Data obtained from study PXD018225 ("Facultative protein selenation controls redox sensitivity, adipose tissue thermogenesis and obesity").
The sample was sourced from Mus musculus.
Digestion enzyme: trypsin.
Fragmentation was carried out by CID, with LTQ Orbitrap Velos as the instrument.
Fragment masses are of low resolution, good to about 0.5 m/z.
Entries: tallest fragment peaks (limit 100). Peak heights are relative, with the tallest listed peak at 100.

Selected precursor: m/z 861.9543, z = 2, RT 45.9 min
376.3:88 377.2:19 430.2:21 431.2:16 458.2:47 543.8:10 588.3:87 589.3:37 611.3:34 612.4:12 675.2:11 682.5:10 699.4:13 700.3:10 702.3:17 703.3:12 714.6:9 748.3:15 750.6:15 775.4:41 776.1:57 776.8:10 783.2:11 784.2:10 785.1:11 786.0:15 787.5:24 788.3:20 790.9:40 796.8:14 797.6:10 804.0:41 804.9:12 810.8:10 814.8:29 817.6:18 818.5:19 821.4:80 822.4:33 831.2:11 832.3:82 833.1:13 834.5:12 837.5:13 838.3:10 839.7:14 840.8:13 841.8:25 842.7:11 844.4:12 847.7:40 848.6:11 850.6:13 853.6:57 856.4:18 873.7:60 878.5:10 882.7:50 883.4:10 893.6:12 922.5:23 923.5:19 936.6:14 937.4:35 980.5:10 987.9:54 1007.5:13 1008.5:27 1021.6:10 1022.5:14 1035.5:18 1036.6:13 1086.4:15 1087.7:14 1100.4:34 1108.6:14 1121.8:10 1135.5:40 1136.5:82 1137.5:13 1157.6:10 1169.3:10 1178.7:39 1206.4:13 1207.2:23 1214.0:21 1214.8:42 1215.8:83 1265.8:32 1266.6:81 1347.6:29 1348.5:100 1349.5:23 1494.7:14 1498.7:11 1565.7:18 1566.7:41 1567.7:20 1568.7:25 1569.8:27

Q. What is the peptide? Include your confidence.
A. [TMT6plex]-C[Nethylmaleimide]PFYAAQPDK[TMT6plex] 0.99

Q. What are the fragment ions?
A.
- 376.3: y1
- 377.2: y1+i
- 430.2: a1
- 458.2: b1
- 588.3: y3
- 589.3: y3+i
- 699.4: y4-NH3
- 702.3: b3
- 787.5: y5
- 837.5: a4
- 936.6: b5
- 1007.5: b6
- 1021.6: y7
- 1135.5: b7
- 1265.8: y9
- 1347.6: b9